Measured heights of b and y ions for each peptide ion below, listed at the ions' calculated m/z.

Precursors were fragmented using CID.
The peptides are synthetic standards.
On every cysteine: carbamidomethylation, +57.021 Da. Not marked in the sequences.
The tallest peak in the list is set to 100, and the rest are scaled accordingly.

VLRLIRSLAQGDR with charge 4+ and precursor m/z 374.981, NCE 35
145.577 1 [y2++]
174.087 2 [y3++]
175.119 3 [y1]
185.134 1 [b3++]
213.160 1 [b2]
238.117 7 [y4++]
241.676 1 [b4++]
251.182 1 [b6+++]
273.635 1 [y5++]
280.192 1 [b7+++]
290.146 4 [y2]
298.218 1 [b5++]
301.498 1 [y8+++]
317.887 7 [b8+++]
330.177 1 [y6++]
339.193 1 [y9+++]
341.566 26 [b9+++]
347.167 59 [y3]
369.261 1 [b3]
376.888 1 [y10+++]
384.252 33 [b10+++]
403.259 3 [b11+++]
419.785 1 [b7++]
428.921 4 [y11+++]
441.602 1 [b12+++]
451.744 1 [y8++]
466.616 10 [y12+++]
475.226 9 [y4]
476.327 35 [b8++]
482.345 1 [b4]
508.286 1 [y9++]
511.845 100 [b9++]
546.263 1 [y5]
575.875 4 [b10++]
604.385 1 [b11++]
746.379 1 [y7]

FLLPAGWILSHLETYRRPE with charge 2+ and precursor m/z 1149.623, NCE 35
374.244 3 [b3]
401.214 7 [y3]
471.297 1 [b4]
542.334 2 [b5]
557.315 2 [y4]
599.355 2 [b6]
618.350 2 [b11++]
644.326 10 [y10++]
700.868 1 [y11++]
720.379 6 [y5]
739.414 1 [b13++]
757.410 11 [y12++]
785.434 16 [b7]
821.426 37 [y6]
850.449 12 [y13++]
871.469 5 [b15++]
878.960 19 [y14++]
898.519 19 [b8]
914.479 5 [y15++]
949.520 4 [b16++]
950.469 10 [y7]
963.005 100 [y16++]
1011.603 10 [b9]
1019.547 44 [y17++]
1027.570 72 [b17++]
1063.553 13 [y8]
1076.089 28 [y18++]
1076.097 28 [b18++]
1098.635 7 [b10]
1200.612 13 [y9]
1235.693 13 [b11]
1287.644 14 [y10]
1348.778 17 [b12]
1400.728 11 [y11]
1477.820 39 [b13]
1513.812 7 [y12]
1578.868 5 [b14]
1699.891 2 [y13]
1741.931 3 [b15]
1756.913 5 [y14]
1827.950 1 [y15]
1898.032 10 [b16]
1925.003 6 [y16]

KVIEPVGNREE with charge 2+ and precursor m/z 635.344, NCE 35
228.171 3 [b2]
277.103 1 [y2]
284.179 1 [b5++]
302.638 1 [y5++]
333.713 1 [b6++]
341.255 8 [b3]
352.172 1 [y6++]
362.224 1 [b7++]
400.698 9 [y7++]
419.245 1 [b8++]
433.204 2 [y3]
465.220 1 [y8++]
470.297 21 [b4]
497.296 5 [b9++]
521.762 1 [y9++]
547.247 3 [y4]
567.350 1 [b5]
571.296 7 [y10++]
604.269 20 [y5]
666.419 6 [b6]
703.337 6 [y6]
723.440 1 [b7]
800.390 100 [y7]
837.483 1 [b8]
929.432 47 [y8]
993.584 1 [b9]
1042.516 64 [y9]
1122.627 1 [b10]
1141.585 31 [y10]